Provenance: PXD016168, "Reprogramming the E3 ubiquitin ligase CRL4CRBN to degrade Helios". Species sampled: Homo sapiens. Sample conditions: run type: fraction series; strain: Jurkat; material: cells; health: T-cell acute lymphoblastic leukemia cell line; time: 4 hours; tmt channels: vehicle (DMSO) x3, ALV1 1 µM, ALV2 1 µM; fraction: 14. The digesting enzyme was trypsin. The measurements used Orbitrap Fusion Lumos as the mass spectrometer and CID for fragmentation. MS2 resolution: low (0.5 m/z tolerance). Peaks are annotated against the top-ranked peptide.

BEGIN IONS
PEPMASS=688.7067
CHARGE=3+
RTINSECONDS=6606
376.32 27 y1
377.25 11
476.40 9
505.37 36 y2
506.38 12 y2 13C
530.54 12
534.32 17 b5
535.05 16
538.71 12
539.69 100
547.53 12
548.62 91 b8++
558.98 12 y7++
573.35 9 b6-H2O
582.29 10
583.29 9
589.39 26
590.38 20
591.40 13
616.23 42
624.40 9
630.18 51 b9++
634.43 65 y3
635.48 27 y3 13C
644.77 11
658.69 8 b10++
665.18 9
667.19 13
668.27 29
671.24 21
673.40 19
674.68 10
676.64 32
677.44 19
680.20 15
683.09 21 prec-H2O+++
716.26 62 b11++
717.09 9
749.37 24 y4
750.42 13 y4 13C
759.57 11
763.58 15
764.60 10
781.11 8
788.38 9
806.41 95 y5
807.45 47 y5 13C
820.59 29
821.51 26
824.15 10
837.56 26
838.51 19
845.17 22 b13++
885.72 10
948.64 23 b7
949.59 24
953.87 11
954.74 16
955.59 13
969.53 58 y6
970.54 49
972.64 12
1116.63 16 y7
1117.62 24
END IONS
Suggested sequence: FVLSSGK[+229.1629]FYGDEEK[+229.1629], 99%
Molecular formula: C90[13C]8H148N18[15N]2O28 | Cleavages seen: 8 of 13 | Order not shown by the fragments: F1-S5, G6-K7